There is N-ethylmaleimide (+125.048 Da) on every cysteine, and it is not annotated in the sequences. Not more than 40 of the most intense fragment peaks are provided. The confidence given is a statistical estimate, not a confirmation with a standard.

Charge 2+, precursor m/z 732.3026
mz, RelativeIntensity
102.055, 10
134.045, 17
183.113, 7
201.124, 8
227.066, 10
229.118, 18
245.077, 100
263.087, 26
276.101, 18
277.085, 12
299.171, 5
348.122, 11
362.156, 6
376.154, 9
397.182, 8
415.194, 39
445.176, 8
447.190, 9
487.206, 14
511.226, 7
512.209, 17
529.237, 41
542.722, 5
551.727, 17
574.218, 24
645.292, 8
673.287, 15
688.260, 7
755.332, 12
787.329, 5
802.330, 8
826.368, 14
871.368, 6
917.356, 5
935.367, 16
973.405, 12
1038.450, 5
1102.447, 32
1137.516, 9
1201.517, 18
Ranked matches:
  DGK(gg)NPEAM(ox)EVED: 99%
Mods: a diglycine remnant of ubiquitin on K3 and oxidation on M8
Molecular formula: C57H90N16O27S
Calculated monoisotopic mass: 1462.5882 Da
Precursor error: +1.7 ppm
Matched intensity: 89%
Cleavages seen: 8 of 11
Source protein: 26S protease regulatory subunit 6A (rpt-5, O76371)
Species: Caenorhabditis elegans
Measured neutral mass: 1462.591 Da
Cleavage: one end was not made by the enzyme
Ions assigned: {"134.05": "y(1)", "263.09": "y(2)", "362.16": "y(3)", "935.37": "y(8)", "415.19": "b(3)", "529.24": "b(4)", "755.33": "b(6)", "826.37": "b(7)", "973.41": "b(8)", "487.21": "b(8)++", "1102.45": "b(9)", "551.73": "b(9)++", "1201.52": "b(10)", "245.08": "y(2)-H2O", "871.37": "y(8)-CH4SO", "917.36": "y(8)-H2O", "397.18": "b(3)-H2O", "511.23": "b(4)-H2O", "512.21": "b(4)-NH3", "1038.45": "b(9)-CH4SO", "542.72": "b(9)-H2O++", "1137.52": "b(10)-CH4SO", "201.12": "int. EV-CO", "229.12": "int. EV", "277.09": "int. M(ox)E", "348.12": "int. EAM(ox)", "376.15": "int. M(ox)EV", "445.18": "int. PEAM(ox)", "447.19": "int. AM(ox)EV", "574.22": "int. PEAM(ox)E", "673.29": "int. PEAM(ox)EV", "102.06": "imm(E)"}

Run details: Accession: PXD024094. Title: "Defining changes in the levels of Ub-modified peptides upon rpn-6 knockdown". Organism(s): Caenorhabditis elegans. Sample details: material: whole worms; genotype: wild type; time: day 5 of adulthood; extract: diGly (K-ε-GG) peptide enrichment; treatment: rpn-6 RNAi. Proteins were digested with trypsin. Fragmentation was carried out by HCD, with Q Exactive HF as the instrument.